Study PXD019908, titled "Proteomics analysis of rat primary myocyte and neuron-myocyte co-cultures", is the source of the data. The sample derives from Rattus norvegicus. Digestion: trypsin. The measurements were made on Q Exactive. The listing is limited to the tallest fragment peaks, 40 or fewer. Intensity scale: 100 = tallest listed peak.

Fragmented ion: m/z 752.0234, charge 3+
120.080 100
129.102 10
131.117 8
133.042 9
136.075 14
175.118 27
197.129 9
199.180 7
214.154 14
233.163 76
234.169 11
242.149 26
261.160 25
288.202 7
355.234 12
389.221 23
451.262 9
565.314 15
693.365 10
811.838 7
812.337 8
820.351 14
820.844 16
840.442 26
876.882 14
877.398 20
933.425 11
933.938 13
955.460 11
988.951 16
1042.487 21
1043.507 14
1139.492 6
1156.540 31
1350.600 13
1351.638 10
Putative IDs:
1) FLQLLC(cam)EGHNSDFQNYLR - high
Mods: carbamidomethylation on C6
Formula: C100H148N28O30S
Precursor error: -6.8 ppm
Matched intensity: 82%
Bond coverage: 14 of 17
Source protein: Ryanodine receptor 2 (Ryr2, B0LPN4)
Protein positions: 3830-3847
Organism: Rattus norvegicus
Neutral mass: 2253.048 Da
Stretches of unproven order: F1-L2, C6-E7, G8-H9
Annotation: 175.12 y1; 288.20 y2; 451.26 y3; 565.31 y4; 693.37 y5; 840.44 y6; 955.46 y7; 1042.49 y8; 1156.54 y9; 1350.60 y11; 820.35 y13++; 876.88 y14++; 933.43 y15++; 261.16 b2; 389.22 b3; 1139.49 y9-NH3; 811.84 y13-NH3++; 988.95 y16-NH3++; 233.16 a2; 214.15 internal LQ-CO; 242.15 internal LQ; 355.23 internal LQL; 120.08 immonium F; 133.04 immonium C(cam); 136.08 immonium Y; 812.34 y13-NH3++ M+1